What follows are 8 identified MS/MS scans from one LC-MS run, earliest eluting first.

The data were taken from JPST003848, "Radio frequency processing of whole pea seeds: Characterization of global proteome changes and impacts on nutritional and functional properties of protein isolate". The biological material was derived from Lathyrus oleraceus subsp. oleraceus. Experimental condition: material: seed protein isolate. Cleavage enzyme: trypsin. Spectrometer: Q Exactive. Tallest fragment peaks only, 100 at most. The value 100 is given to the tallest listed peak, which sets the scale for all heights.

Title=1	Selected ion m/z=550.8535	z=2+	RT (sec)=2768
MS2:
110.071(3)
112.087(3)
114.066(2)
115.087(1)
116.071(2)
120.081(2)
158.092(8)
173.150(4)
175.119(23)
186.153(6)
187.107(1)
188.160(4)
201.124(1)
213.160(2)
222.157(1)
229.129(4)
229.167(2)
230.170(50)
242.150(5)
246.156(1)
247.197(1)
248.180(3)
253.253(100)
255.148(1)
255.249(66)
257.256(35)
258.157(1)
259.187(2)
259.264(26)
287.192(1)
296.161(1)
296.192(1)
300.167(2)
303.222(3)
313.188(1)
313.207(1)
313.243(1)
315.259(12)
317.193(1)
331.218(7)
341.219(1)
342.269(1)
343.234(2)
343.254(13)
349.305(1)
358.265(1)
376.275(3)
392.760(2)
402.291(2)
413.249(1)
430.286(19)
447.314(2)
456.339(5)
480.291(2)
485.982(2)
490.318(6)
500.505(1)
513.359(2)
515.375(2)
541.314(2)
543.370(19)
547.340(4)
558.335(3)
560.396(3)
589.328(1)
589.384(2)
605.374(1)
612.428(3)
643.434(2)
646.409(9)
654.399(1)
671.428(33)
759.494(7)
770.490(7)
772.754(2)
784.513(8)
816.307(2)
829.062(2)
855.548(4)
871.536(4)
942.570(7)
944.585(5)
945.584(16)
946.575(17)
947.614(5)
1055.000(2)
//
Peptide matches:
1. [+229.1629]-TVLQLAAR (99%)
Theoretical neutral mass: 1099.6916 Da | Mass error: +0.7 ppm | Taxon: Pisum sativum
Ions assigned: R-NH3 immonium = 112.087, y1-NH3 = 158.092, y1 = 175.119, y2-NH3 = 229.129, whole tag = 230.170, y2 = 246.156, y3-NH3 = 300.167, a1 = 303.222, QLA internal = 313.188, y3 = 317.193, b1 = 331.218, VLQ internal = 341.219, a2 = 402.291, y4-NH3 = 413.249, b2 = 430.286, a3 = 515.375, y5-NH3 = 541.314, b3 = 543.370, y5 = 558.335, a4 = 643.434, b4-NH3 = 654.399, b4 = 671.428, y7 = 770.490, b5 = 784.513, b6 = 855.548

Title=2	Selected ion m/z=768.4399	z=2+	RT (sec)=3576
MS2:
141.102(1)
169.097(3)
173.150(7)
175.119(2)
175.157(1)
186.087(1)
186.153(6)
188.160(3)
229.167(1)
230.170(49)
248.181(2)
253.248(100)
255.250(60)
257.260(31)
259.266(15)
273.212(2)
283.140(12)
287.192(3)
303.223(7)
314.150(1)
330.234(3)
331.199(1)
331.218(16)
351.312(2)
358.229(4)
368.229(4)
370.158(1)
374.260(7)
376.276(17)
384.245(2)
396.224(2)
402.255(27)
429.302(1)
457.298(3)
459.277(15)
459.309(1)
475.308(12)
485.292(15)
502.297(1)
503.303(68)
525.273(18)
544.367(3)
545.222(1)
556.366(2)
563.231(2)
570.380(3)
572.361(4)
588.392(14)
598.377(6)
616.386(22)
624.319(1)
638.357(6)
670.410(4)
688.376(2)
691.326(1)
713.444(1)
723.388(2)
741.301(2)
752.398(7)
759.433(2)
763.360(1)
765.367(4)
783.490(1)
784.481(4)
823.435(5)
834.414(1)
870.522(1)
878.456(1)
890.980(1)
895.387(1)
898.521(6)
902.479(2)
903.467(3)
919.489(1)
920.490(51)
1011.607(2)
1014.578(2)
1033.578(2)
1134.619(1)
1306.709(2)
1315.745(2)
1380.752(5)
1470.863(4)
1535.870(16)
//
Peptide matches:
1. [+229.1629]-TATIPANLC[+45.9877]K[+229.1629] (90%)
Ions assigned: PA-CO internal = 141.102, PA internal = 169.097, AN internal = 186.087, whole tag = 230.170, PAN internal = 283.140, a1 = 303.223, b1 = 331.218, a2 = 374.260, y1 = 376.276, b2-H2O = 384.245, IPAN internal = 396.224, b2 = 402.255, a3 = 475.308, b3-H2O = 485.292, b3 = 503.303, y2 = 525.273, PANLC[+45.9877] internal = 545.222, a4 = 588.392, b4-H2O = 598.377, b4 = 616.386, y3 = 638.357, b5 = 713.444, y4 = 752.398, precursor-H2O++ = 759.433, b6 = 784.481, y5 = 823.435, a7 = 870.522, b7 = 898.521, y6-NH3 = 903.467, y6 = 920.490, b8 = 1011.607, y7 = 1033.578, y8 = 1134.619, precursor = 1535.870

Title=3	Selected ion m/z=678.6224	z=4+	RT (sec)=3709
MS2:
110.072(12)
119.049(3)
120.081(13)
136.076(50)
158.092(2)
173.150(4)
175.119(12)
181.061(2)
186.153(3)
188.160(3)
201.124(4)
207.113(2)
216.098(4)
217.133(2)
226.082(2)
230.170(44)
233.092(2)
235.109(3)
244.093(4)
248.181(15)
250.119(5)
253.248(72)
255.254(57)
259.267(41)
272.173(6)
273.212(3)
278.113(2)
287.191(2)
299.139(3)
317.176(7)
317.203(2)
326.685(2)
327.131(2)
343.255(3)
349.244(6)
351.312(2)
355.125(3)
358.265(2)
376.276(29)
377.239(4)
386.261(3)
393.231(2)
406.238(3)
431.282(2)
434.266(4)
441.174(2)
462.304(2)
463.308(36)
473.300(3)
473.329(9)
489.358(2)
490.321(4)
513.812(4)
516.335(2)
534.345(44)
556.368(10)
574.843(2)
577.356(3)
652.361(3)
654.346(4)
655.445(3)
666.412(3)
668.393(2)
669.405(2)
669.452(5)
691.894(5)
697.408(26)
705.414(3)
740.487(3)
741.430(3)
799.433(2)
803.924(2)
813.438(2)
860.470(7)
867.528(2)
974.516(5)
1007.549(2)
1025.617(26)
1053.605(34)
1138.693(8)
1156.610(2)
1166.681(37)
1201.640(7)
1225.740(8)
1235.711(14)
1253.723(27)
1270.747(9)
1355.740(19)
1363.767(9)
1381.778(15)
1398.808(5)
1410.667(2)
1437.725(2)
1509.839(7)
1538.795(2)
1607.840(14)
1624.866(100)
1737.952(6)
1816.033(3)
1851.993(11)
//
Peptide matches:
1. [+229.1629]-SRPLPSWLSQQDINYYASK[+229.1629] (99%)
Theoretical neutral mass: 2710.4484 Da | Mass error: +4.4 ppm | Taxon: Pisum sativum
Ions assigned: Y immonium = 136.076, LS internal = 201.124, YA-CO internal = 207.113, SQ internal = 216.098, whole tag = 230.170, YA internal = 235.109, QD internal = 244.093, NY-CO internal = 250.119, NY internal = 278.113, b1 = 317.203, y1-H2O = 358.265, y1 = 376.276, b6++ = 434.266, NYY internal = 441.174, y2 = 463.308, b2 = 473.300, y3-H2O = 516.335, y3 = 534.345, b8-H2O++ = 574.843, b4-NH3 = 666.412, y4 = 697.408, b12-H2O++ = 803.924, y5 = 860.470, b6 = 867.528, y6 = 974.516, a7 = 1025.617, b7 = 1053.605, a8 = 1138.693, b8 = 1166.681, b9-H2O = 1235.711, b9 = 1253.723, b10-H2O = 1363.767, b10 = 1381.778, b11 = 1509.839, b12-NH3 = 1607.840, b12 = 1624.866, b13 = 1737.952, b14 = 1851.993

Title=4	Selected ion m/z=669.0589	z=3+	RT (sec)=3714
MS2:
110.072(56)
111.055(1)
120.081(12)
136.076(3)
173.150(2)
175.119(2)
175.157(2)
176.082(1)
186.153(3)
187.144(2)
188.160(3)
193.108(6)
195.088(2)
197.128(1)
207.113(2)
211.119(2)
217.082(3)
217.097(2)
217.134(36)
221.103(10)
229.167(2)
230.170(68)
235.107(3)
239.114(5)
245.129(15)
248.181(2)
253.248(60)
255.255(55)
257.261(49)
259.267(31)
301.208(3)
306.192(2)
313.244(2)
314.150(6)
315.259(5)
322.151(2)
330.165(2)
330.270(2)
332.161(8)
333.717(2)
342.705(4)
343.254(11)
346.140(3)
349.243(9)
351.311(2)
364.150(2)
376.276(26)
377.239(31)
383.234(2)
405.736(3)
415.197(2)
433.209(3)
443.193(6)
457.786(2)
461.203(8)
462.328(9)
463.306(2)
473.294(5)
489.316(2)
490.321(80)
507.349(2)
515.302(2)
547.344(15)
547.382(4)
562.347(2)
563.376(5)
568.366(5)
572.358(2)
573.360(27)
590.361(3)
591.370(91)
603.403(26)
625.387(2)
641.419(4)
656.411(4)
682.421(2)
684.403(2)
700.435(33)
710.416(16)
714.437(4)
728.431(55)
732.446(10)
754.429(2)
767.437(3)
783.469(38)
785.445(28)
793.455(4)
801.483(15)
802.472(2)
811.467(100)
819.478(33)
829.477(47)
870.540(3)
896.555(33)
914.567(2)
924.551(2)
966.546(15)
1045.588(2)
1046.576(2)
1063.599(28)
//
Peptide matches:
1. [+229.1629]-FITHTIPFSEINK[+229.1629] (99%)
Theoretical neutral mass: 2004.1450 Da | Mass error: +4.9 ppm
Ions assigned: H immonium = 110.072, F immonium = 120.081, FS-CO internal = 207.113, TH-CO internal = 211.119, SE internal = 217.082, FS-H2O internal = 217.097, PF-CO internal = 217.134, TH-H2O internal = 221.103, whole tag = 230.170, FS internal = 235.107, TH internal = 239.114, PF internal = 245.129, PFS-H2O internal = 314.150, SEI internal = 330.165, PFS internal = 332.161, FSE-H2O internal = 346.140, a1 = 349.243, FSE internal = 364.150, y1 = 376.276, b1 = 377.239, PFSE internal = 461.203, a2 = 462.328, y2-NH3 = 473.294, b2 = 490.321, a3 = 563.376, b3-H2O = 573.360, b3 = 591.370, y3 = 603.403, a4 = 700.435, b4-H2O = 710.416, y4-H2O = 714.437, b4 = 728.431, y4 = 732.446, a5 = 801.483, b5-H2O = 811.467, y5 = 819.478, b5 = 829.477, b6-H2O = 924.551, y6 = 966.546, y7-H2O = 1045.588, y7-NH3 = 1046.576, y7 = 1063.599

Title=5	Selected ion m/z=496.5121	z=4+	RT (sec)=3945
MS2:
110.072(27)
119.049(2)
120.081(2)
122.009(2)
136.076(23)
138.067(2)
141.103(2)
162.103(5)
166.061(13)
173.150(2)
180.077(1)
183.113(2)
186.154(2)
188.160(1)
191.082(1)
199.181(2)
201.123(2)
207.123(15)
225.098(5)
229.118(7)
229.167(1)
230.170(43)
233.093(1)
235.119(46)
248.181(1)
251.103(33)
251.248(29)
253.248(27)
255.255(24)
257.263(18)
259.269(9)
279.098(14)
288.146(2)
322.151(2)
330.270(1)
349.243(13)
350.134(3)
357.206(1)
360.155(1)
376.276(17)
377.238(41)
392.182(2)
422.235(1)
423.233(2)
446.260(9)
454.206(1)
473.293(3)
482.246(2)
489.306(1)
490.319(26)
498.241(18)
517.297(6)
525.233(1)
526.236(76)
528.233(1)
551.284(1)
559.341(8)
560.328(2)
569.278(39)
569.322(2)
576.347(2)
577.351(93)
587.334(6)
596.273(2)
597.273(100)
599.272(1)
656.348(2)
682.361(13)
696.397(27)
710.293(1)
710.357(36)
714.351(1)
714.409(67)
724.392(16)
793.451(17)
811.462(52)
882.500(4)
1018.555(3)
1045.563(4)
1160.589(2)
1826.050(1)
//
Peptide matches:
1. [+229.1629]-FC[+45.9877]ALIDYAPHSNK[+229.1629] (90%)
Ions assigned: H immonium = 110.072, F immonium = 120.081, Y immonium = 136.076, ID-CO internal = 201.123, PH-CO internal = 207.123, HS internal = 225.098, ID internal = 229.118, whole tag = 230.170, PH internal = 235.119, DY-CO internal = 251.103, DY internal = 279.098, PHS internal = 322.151, a1 = 349.243, DYA internal = 350.134, y1 = 376.276, b1 = 377.238, IDY internal = 392.182, y2-NH3 = 473.293, y2 = 490.319, a2 = 498.241, b2 = 526.236, y3-H2O = 559.341, y3-NH3 = 560.328, a3 = 569.278, y3 = 577.351, b3 = 597.273, a4 = 682.361, y4-H2O = 696.397, b4 = 710.357, y4 = 714.409, y5-H2O = 793.451, y5 = 811.462, y6 = 882.500, y7 = 1045.563, y8 = 1160.589

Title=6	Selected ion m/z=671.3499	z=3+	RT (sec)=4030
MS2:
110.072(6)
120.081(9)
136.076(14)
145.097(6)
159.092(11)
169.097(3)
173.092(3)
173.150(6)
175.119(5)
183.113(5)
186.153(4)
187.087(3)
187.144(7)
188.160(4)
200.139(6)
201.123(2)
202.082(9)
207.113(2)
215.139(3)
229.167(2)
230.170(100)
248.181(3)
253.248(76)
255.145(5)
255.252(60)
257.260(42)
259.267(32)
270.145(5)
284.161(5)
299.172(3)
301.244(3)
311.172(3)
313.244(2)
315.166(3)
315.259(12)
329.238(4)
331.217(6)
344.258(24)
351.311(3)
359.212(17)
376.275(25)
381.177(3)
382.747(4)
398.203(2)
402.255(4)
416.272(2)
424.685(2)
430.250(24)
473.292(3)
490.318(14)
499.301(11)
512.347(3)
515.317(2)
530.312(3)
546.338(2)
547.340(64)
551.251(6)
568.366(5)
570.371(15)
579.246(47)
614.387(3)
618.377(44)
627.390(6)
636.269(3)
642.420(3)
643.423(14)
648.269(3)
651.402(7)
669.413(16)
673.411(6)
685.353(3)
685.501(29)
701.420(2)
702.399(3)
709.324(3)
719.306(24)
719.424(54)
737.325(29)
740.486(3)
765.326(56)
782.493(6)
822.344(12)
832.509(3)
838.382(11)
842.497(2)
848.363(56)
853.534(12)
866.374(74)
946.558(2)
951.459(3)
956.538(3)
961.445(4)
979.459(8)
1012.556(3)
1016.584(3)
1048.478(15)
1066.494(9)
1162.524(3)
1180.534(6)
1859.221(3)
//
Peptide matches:
1. [+229.1629]-EAC[+45.9877]WTISNITAGNK[+229.1629] (90%)
Ions assigned: TA-CO internal = 145.097, W immonium = 159.092, TA internal = 173.092, IS-H2O internal = 183.113, TI-CO internal = 187.144, IS internal = 201.123, SN internal = 202.082, TI internal = 215.139, whole tag = 230.170, ISN internal = 315.166, a1 = 331.217, b1 = 359.212, y1 = 376.275, a2 = 402.255, b2 = 430.250, y2-NH3 = 473.292, y2 = 490.318, y3-NH3 = 530.312, y3 = 547.340, a3 = 551.251, b3 = 579.246, y4 = 618.377, y5-H2O = 701.420, y5-NH3 = 702.399, y5 = 719.424, b4 = 765.326, y6 = 832.509, a5 = 838.382, b5-H2O = 848.363, b5 = 866.374, y7 = 946.558, a6 = 951.459, b6-H2O = 961.445, b6 = 979.459, b7-H2O = 1048.478, b7 = 1066.494, b8-H2O = 1162.524, b8 = 1180.534
Looks chimeric with: [+229.1629]-VWVLDGGLPR/2 at m/z 670.90, with y1 = 175.119, y5 = 499.301, b2 = 515.317, b3 = 614.387, b5 = 842.497, b7 = 956.538, y9 = 1012.556

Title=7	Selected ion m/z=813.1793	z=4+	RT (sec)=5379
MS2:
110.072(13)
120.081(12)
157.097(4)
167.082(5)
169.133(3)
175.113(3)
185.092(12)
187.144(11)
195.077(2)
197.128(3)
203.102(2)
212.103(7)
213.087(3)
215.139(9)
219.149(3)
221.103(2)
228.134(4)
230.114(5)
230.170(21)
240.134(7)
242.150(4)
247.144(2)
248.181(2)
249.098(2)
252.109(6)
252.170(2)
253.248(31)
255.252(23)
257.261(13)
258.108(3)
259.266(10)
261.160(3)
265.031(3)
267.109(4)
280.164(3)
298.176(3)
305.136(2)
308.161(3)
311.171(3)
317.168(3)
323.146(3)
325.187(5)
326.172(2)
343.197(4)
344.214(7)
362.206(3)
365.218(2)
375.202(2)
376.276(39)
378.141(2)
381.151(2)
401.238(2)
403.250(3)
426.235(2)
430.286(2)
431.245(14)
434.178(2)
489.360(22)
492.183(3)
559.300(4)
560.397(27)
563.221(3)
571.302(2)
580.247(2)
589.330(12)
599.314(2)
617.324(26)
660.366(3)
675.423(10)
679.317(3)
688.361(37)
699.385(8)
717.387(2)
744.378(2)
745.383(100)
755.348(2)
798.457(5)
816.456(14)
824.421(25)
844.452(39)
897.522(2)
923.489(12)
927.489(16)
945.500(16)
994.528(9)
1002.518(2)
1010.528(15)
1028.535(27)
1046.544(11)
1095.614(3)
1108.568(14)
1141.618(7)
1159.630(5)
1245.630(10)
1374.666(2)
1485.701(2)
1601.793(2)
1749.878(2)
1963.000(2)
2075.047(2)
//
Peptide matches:
1. [+229.1629]-NSWAGVTTLQTLFVQEHNAVC[+45.9877]DALK[+229.1629] (90%)
Ions assigned: H immonium = 110.072, F immonium = 120.081, GV internal = 157.097, TT-H2O internal = 185.092, TL-CO internal = 187.144, TL-H2O internal = 197.128, TT internal = 203.102, QT-H2O internal = 212.103, TL internal = 215.139, FV-CO internal = 219.149, VQ internal = 228.134, QT internal = 230.114, whole tag = 230.170, LQ internal = 242.150, FV internal = 247.144, EH-H2O internal = 249.098, HN internal = 252.109, QE internal = 258.108, LF internal = 261.160, C[+45.9877]D internal = 265.031, EH internal = 267.109, HNA internal = 323.146, TLQ-H2O internal = 325.187, TLQ internal = 343.197, b1 = 344.214, TLF internal = 362.206, FVQ internal = 375.202, y1 = 376.276, EHN internal = 381.151, a2 = 403.250, b2 = 431.245, y2 = 489.360, y3 = 560.397, a3 = 589.330, b3-H2O = 599.314, b3 = 617.324, a4 = 660.366, y4 = 675.423, b4 = 688.361, a5 = 717.387, b5 = 745.383, a6 = 816.456, y5 = 824.421, b6 = 844.452, y6 = 923.489, b7-H2O = 927.489, b7 = 945.500, y7 = 994.528, b8-H2O = 1028.535, b8 = 1046.544, y8 = 1108.568, b9-H2O = 1141.618, b9 = 1159.630, y9 = 1245.630, y10 = 1374.666, y11-NH3 = 1485.701, y12 = 1601.793, y15 = 1963.000

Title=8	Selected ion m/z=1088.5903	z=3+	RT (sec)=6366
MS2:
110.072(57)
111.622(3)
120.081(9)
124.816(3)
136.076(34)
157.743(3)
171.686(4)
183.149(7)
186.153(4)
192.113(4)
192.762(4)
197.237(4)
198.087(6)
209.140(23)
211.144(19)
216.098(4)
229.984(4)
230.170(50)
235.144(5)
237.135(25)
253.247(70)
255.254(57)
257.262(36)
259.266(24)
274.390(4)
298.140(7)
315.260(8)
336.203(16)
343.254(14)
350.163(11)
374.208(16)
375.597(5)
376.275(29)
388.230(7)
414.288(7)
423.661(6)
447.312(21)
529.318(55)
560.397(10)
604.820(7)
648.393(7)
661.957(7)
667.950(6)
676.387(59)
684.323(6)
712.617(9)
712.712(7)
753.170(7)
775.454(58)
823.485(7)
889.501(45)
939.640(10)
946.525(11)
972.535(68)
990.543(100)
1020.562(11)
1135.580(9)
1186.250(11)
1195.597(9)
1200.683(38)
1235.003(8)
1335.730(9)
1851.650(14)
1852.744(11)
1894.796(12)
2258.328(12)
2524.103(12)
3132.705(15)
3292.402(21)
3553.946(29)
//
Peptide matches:
1. [+229.1629]-LADFVNTPLYVVHVMSIDAMEEIAK[+229.1629] (99%)
Theoretical neutral mass: 3262.7387 Da | Mass error: +3.2 ppm
Ions assigned: H immonium = 110.072, F immonium = 120.081, Y immonium = 136.076, PL-CO internal = 183.149, NT-H2O internal = 198.087, VH-CO internal = 209.140, PL internal = 211.144, NT internal = 216.098, whole tag = 230.170, VH internal = 237.135, a1 = 315.260, VVH internal = 336.203, b1 = 343.254, PLY internal = 374.208, y1 = 376.275, b2 = 414.288, y2 = 447.312, b3 = 529.318, y3 = 560.397, a4 = 648.393, b4 = 676.387, b5 = 775.454, b6 = 889.501, b7-H2O = 972.535, b7 = 990.543, y7 = 1020.562, y8 = 1135.580, b9 = 1200.683